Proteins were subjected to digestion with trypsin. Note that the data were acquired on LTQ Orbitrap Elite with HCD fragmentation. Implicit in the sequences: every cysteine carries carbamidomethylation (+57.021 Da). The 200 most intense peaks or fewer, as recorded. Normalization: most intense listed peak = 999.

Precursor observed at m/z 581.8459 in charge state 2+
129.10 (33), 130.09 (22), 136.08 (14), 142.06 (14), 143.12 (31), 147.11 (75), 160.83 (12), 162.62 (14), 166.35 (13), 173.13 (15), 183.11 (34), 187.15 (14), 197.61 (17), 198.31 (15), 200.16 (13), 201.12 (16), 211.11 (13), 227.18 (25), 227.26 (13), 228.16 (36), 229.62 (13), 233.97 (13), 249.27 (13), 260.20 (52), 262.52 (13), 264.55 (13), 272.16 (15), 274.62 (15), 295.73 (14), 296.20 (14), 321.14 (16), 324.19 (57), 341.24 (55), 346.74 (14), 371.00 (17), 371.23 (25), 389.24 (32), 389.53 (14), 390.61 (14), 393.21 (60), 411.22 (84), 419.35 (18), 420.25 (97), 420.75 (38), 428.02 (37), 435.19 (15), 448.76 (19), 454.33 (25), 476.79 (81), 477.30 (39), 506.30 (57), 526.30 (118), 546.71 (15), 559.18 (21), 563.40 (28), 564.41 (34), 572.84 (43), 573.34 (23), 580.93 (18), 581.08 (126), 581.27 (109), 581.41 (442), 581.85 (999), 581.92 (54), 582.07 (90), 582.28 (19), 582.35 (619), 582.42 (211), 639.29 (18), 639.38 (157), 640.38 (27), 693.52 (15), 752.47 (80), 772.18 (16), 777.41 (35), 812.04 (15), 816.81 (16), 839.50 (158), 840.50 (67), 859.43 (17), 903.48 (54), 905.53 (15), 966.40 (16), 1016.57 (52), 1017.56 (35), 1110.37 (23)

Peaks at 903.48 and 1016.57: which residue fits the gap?
Gap of 113.09 observed, consistent with residue mass 113.08 for leucine or isoleucine (L/I).

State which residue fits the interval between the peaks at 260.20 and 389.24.
The distance between the peaks is 129.04, which fits the residue mass of glutamate (E), 129.04.

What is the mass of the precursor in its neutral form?
The m/z less the proton mass (1.00728), all multiplied by 2, is 1161.677 Da.

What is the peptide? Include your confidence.
[Gln->pyro-Glu]-QVLSLLHELK
Chance of being right: 0.99

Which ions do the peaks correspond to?
581.85 (prec++) | 839.50 (y7) | 639.38 (y5) | 526.30 (y4) | 420.25 (y7++) | 411.22 (b4) | 476.79 (y8++) | 752.47 (y6) | 147.11 (y1) | 840.50 (y7 isotope) | 393.21 (b4-H2O) | 506.30 (b5-H2O) | 324.19 (b3) | 903.48 (b8) | 1016.57 (b9) | 260.20 (y2) | 572.84 (prec-H2O++) | 477.30 (y8++ isotope) | 420.75 (y7++ isotope) | 183.11 (a2) | 129.10 (y1-H2O) | 389.24 (y3) | 640.38 (y5 isotope) | 227.18 (int LL) | 371.23 (y3-H2O) | 573.34 (prec-H2O++ isotope) | 130.09 (y1-NH3) | 201.12 (int LS) | 173.13 (int LS-CO) | 296.20 (a3) | 211.11 (b2)

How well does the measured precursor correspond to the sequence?
The theoretical value, m/z 581.8452, yields a relative error of +1.3 ppm.

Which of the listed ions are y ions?
y1, y2, y3, y4, y5, y6, y7 and y8.